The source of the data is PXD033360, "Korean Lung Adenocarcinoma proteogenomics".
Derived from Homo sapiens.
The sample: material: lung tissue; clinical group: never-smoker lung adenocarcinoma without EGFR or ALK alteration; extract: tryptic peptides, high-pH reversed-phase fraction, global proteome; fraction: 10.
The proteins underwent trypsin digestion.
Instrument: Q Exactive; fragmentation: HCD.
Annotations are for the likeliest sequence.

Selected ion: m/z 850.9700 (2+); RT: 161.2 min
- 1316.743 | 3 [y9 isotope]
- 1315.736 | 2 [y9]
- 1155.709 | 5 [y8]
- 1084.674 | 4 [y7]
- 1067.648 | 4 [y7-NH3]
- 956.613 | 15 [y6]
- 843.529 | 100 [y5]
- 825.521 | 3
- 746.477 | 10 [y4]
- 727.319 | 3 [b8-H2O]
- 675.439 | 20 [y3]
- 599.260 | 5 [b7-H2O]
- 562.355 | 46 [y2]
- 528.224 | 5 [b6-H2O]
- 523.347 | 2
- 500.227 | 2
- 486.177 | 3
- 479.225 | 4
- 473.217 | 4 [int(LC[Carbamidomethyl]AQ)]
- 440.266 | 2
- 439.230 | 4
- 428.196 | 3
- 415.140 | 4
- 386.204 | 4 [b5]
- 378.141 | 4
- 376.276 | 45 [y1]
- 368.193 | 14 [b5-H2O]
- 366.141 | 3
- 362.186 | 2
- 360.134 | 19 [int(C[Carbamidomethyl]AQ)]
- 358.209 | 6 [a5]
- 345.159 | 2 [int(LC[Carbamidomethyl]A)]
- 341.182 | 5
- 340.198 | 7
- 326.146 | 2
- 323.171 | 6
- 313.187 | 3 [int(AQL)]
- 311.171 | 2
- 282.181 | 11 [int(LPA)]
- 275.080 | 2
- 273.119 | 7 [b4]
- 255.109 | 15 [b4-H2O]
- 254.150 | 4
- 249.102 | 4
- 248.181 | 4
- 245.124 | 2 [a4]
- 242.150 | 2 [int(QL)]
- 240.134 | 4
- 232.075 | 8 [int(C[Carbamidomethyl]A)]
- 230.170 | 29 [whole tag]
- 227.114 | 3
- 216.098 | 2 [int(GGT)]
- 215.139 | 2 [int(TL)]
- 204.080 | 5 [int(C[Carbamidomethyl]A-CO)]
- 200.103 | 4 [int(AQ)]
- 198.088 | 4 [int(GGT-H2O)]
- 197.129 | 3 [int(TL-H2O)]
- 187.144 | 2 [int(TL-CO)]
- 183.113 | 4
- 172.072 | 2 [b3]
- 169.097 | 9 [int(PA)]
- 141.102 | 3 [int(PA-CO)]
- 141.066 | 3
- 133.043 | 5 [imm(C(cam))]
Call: GGGTLC[Carbamidomethyl]AQLPALWK[TMT6plex]
Estimated probability: 99%
Calculated mass: 1699.9283 Da | Precursor mass error: -1.6 ppm | Bond coverage: 11 of 13 | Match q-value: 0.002 | Observed mass: 1699.925 Da | Stretches of unproven order: none